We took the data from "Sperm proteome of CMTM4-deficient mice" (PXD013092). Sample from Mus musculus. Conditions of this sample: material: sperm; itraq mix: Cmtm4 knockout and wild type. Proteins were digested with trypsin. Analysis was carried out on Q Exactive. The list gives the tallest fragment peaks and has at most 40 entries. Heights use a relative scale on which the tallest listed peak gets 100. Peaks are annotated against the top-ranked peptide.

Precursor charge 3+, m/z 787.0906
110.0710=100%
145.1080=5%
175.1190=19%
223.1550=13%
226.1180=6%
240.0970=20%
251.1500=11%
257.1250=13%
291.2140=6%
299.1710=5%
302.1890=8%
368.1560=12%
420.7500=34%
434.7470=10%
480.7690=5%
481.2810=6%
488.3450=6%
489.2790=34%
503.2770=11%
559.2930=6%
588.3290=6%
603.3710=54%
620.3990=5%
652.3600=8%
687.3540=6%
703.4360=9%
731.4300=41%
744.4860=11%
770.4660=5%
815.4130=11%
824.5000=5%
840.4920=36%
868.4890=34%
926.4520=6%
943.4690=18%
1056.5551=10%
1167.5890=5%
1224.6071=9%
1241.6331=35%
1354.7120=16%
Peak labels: 175.1190 y1 +R, 559.2930 y4 +QQQ, 687.3540 y5 +Q, 815.4130 y6 +Q, 943.4690 y7 +Q, 1056.5551 y8 +L, 1241.6331 y10 +GQ, 1354.7120 y11 +L, 488.3450 b2 +(itraq4)-AK(itraq4), 603.3710 b3 +D, 302.1890 b3++, 731.4300 b4 +Q, 868.4890 b5 +H, 434.7470 b5++, 503.2770 b6++ +H, 588.3290 b8++ +LG, 652.3600 b9++ +Q, 926.4520 y7-NH3, 1167.5890 y9-NH3, 1224.6071 y10-NH3, 703.4360 a4, 840.4920 a5, 223.1550 int(HL-CO), 251.1500 int(HL), 257.1250 int(QQ), 299.1710 int(LGQ), 110.0710 imm(H), 145.1080 whole tag
Shortlist:
#1 (itraq4)-AK(itraq4)DQHHLGQLQQQQQQR | secure, 99%
Modifications: an iTRAQ 4-plex tag on the N-terminus and an iTRAQ 4-plex tag on K2
Elemental formula: C93[13C]6H163N35[15N]2O30
Calculated mass: 2358.2509 Da
Precursor mass error: -0.4 ppm
Matched intensity: 77%
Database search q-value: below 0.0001
Taxon: Mus musculus
Residues whose order the peaks leave open: A1-K2